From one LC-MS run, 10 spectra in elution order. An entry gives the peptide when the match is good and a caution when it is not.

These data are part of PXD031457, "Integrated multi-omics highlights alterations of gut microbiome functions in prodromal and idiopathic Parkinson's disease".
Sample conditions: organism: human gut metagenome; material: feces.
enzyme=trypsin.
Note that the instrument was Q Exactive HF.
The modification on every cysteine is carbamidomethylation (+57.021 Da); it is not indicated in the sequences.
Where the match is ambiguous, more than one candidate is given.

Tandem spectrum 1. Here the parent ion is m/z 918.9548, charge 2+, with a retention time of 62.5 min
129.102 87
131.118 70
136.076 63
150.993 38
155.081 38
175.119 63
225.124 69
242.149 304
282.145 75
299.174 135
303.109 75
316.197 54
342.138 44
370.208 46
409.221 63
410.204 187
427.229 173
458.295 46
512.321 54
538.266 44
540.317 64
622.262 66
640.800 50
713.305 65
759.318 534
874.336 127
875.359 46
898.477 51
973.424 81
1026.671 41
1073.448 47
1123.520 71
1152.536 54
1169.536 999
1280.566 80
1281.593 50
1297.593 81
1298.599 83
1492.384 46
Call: LQQGLQPVVDHATCS(fo)R (prob. 0.55); LQQGLQPVVDHAT(fo)CSR (prob. 0.35)
Annotation (best match):
y1	175.119
b2-17	225.124
b2	242.149
internal QGL	299.174
b3	370.208
b4-18	409.221
b4-17	410.204
b4	427.229
a5	512.321
b5	540.317
y5	622.262
y6	759.318
y7	874.336
y8	973.424
y10	1169.536
y11-17	1280.566
y11	1297.593
y11 13C	1298.599

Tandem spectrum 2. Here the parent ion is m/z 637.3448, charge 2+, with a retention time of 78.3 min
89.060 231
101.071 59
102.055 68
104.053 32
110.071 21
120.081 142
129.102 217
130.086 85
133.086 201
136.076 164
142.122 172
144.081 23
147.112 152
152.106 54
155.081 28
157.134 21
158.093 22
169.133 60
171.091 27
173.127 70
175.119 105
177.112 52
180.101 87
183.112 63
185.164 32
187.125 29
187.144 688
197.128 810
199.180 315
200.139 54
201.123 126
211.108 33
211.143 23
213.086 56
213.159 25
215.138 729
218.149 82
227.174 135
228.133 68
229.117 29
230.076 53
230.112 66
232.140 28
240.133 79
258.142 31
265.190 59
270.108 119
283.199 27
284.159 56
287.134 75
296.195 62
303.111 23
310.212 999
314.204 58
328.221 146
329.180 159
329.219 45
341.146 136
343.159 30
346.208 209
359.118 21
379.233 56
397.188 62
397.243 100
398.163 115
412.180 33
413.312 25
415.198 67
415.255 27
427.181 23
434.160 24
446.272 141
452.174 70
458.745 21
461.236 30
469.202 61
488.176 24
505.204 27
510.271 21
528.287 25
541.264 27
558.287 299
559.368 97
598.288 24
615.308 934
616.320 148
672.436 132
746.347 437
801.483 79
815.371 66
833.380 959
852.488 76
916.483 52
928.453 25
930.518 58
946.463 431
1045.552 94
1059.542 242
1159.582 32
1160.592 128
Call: INDEELITIGR as its M+1 isotope (prob. 0.90)
Annotation:
imm(E)	102.055
y1-17	158.093
y1	175.119
a2	200.139
b2-17	211.108
b2	228.133
y2	232.140
b3	343.159
y4	446.272
y6	672.436
y7	801.483
b8	928.453
y8	930.518
y9	1045.552
y10	1159.582
y10 13C	1160.592

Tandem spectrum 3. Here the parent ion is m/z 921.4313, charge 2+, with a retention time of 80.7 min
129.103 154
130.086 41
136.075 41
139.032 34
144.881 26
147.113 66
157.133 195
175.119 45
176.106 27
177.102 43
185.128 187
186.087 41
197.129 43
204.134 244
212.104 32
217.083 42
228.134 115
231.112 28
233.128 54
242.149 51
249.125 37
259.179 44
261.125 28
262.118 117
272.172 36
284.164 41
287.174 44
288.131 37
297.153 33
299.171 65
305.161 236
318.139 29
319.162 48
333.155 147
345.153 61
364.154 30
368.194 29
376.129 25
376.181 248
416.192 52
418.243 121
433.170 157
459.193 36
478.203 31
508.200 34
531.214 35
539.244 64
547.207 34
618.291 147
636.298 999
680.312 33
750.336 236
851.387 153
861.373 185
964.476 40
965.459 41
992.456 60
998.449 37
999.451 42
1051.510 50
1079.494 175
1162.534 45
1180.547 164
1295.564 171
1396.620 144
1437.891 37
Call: IAGGFTDTS(fo)LTNPYGDGK (prob. 0.50); IAGGFTDT(fo)SLTNPYGDGK (prob. 0.35)
Annotation (best match):
y1-18	129.103
y1-17	130.086
imm(Y)	136.075
y1	147.113
a2	157.133
b2	185.128
internal AGG	186.087
y2	204.134
internal NP	212.104
internal TD	217.083
internal FT-18	231.112
internal PY-28	233.128
b3	242.149
internal FT	249.125
internal PY	261.125
internal GGF	262.118
b4	299.171
internal PYG	318.139
y3	319.162
internal AGGF	333.155
internal FTD	364.154
y4	376.181
internal PYGD	433.170
y5	539.244
y6-18	618.291
y6	636.298
y7	750.336
y8	851.387
y9	964.476
y10	1079.494
y11-18	1162.534
y11	1180.547
y12	1295.564
y13	1396.620

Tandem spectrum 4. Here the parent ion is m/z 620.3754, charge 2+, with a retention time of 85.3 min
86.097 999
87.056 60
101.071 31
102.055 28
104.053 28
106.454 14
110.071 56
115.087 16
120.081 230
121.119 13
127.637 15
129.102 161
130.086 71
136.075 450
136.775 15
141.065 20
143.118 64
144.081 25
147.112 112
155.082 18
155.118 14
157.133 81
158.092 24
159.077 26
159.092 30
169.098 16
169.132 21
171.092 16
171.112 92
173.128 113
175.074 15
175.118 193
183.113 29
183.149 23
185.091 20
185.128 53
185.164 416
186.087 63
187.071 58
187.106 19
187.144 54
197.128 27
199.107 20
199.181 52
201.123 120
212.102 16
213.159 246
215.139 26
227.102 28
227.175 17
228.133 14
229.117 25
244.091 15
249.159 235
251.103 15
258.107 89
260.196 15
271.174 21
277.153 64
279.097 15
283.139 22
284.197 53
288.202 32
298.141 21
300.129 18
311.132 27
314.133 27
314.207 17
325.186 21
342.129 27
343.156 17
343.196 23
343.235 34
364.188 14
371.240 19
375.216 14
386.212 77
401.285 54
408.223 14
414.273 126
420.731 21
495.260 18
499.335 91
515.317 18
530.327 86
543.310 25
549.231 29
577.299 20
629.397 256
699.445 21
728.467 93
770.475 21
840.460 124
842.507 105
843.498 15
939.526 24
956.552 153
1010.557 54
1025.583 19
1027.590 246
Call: VLANNVVEIIR (prob. 0.99)
Annotation:
imm(L/I)	86.097
imm(N)	87.056
imm(E)	102.055
internal LA-28	157.133
y1-17	158.092
y1	175.118
internal LA	185.128
a2	185.164
internal AN	186.087
internal II-28	199.181
internal VE-28	201.123
b2	213.159
internal II	227.175
internal VE	229.117
y2-17	271.174
b3	284.197
y2	288.202
internal ANN	300.129
y3	401.285
b5-17	495.260
y4	530.327
y5	629.397
y6	728.467
y7	842.507
y7 13C	843.498
y8-17	939.526
y8	956.552
y9-17	1010.557
y9	1027.590

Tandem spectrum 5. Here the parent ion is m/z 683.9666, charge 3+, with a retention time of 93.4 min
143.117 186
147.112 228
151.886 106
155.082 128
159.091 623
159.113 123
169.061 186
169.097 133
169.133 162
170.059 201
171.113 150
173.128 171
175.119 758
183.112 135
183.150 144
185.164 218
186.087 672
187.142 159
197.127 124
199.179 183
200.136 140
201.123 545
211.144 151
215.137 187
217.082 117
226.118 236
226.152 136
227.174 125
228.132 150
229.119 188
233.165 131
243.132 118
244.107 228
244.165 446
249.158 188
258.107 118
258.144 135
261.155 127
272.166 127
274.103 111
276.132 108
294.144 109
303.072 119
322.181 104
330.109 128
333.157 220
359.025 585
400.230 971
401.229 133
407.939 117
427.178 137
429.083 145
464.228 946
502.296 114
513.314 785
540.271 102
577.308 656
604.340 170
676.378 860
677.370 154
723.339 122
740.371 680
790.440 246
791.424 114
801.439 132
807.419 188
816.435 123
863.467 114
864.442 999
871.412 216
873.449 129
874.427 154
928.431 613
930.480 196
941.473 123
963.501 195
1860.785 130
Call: ANFQGECSEVGMYLAM(ox)AR (prob. 0.90)
Annotation:
b2-17	169.061
y1	175.119
b2	186.087
b3	333.157
y4-64	400.230
y4-64 13C	401.229
y4	464.228
y5-64	513.314
y5	577.308
y6-64	676.378
y6-64 13C	677.370
y6-17	723.339
y6	740.371
y7-64	807.419
y8-64	864.442
y7	871.412
y8	928.431
y9-64	963.501

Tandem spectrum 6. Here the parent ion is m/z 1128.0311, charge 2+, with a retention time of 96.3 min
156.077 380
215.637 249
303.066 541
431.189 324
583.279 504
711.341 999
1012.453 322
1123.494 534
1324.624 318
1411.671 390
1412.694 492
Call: ASSNAQDGISAIQTAEGALNEAH (prob. 0.90)
Annotation:
y1	156.077
b5	431.189
y5	583.279
y7	711.341
y10	1012.453
y11-17	1123.494
y13	1324.624
y14	1411.671
y14 13C	1412.694

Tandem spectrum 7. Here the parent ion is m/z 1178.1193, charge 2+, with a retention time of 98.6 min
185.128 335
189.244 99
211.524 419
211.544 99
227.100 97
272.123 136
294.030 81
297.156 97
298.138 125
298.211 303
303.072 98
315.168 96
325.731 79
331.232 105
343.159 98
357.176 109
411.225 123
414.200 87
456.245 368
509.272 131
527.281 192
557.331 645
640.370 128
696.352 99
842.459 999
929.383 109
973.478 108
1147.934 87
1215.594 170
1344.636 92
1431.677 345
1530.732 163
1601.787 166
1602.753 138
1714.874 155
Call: ALIAN(deam)GVIAVSEGANMPSTPEAIK as its M+1 isotope (prob. 0.90)
Annotation:
b2	185.128
internal PE	227.100
internal N(deam)GV	272.123
internal PEA	298.138
b3	298.211
y3	331.232
internal AN(deam)GV	343.159
internal IAN(deam)G	357.176
internal PEAI	411.225
y5	557.331
b7	640.370
y8	842.459
y9	973.478
y12	1215.594
y13	1344.636
y14	1431.677
y15	1530.732
y16	1601.787
y17	1714.874

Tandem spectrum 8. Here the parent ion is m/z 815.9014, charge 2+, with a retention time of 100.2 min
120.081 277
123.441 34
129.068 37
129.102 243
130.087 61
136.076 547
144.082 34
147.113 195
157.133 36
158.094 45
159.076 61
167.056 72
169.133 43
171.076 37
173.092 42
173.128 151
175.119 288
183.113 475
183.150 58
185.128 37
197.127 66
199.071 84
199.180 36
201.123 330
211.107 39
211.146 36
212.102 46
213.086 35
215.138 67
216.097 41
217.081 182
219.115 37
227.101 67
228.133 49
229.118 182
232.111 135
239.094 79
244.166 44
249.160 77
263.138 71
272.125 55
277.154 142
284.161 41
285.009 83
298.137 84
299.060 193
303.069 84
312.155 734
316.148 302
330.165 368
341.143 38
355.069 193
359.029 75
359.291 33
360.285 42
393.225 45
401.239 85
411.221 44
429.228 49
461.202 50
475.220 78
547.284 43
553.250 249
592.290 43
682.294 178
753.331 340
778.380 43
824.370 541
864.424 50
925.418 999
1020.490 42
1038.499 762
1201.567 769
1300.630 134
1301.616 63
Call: LSEVYLTAAECAFR as its M+1 isotope (prob. 0.99)
Annotation:
imm(F)	120.081
imm(Y)	136.076
y1-17	158.094
internal TA	173.092
a2	173.128
y1	175.119
b2-18	183.113
internal LT-18	197.127
internal SE-18	199.071
b2	201.123
internal EV-18	211.107
internal LT	215.138
internal SE	217.081
internal AF	219.115
internal EV	229.118
internal YL-28	249.160
internal VY	263.138
internal AAE	272.125
internal YL	277.154
internal SEV-18	298.137
b3-18	312.155
internal SEV	316.148
b3	330.165
y3	393.225
a4	401.239
b4-18	411.221
b4	429.228
y4	553.250
b5	592.290
y5	682.294
y6	753.331
y7	824.370
y8	925.418
y9-18	1020.490
y9	1038.499
y10	1201.567
y11	1300.630
y11 13C	1301.616

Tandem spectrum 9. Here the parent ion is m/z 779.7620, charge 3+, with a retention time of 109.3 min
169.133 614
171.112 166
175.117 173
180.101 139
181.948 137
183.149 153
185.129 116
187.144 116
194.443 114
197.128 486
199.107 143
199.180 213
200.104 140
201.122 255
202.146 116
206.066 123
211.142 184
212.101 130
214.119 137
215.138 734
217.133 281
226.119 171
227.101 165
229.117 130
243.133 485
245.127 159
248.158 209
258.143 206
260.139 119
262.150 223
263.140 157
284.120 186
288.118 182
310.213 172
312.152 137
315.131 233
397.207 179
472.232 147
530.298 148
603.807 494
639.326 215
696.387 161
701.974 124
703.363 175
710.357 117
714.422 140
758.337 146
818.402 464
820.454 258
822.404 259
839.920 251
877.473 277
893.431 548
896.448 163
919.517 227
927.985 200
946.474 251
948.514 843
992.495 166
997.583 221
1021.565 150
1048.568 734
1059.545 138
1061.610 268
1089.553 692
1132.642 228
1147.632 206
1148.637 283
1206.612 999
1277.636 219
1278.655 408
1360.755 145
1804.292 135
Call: LSQLLGHAVEVVPVAEADNFVK as its M+2 isotope (prob. 0.90)
Annotation:
y3^2	197.128
b2	201.122
b3-17	312.152
internal PVAE	397.207
b8	820.454
y7	822.404
y8	893.431
b9	919.517
y9	992.495
b10	1048.568
y20-17^2	1059.545
y10	1089.553
b11	1147.632
b11 13C	1148.637

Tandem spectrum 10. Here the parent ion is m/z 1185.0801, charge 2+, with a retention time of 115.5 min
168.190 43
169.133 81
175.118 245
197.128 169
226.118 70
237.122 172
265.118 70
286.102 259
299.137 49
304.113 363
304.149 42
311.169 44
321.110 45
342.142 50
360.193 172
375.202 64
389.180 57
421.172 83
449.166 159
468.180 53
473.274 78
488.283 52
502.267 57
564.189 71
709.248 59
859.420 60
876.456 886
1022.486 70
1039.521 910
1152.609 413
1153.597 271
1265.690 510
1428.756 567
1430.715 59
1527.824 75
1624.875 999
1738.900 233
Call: SDTYYNPVYLIYPQYIAER as its M+1 isotope (prob. 0.99)
Annotation:
internal PV-28	169.133
y1	175.118
internal PV	197.128
internal PQ	226.118
internal TY-28	237.122
internal TY	265.118
b3-18	286.102
b3	304.113
internal NPV	311.169
internal PVY	360.193
y3	375.202
internal YPQ	389.180
b4-18	449.166
internal PVYL	473.274
y4	488.283
internal IYPQ	502.267
y7-17	859.420
y7	876.456
y8-17	1022.486
y8	1039.521
y9	1152.609
y9 13C	1153.597
y10	1265.690
y11	1428.756
y12	1527.824
y13	1624.875
y14	1738.900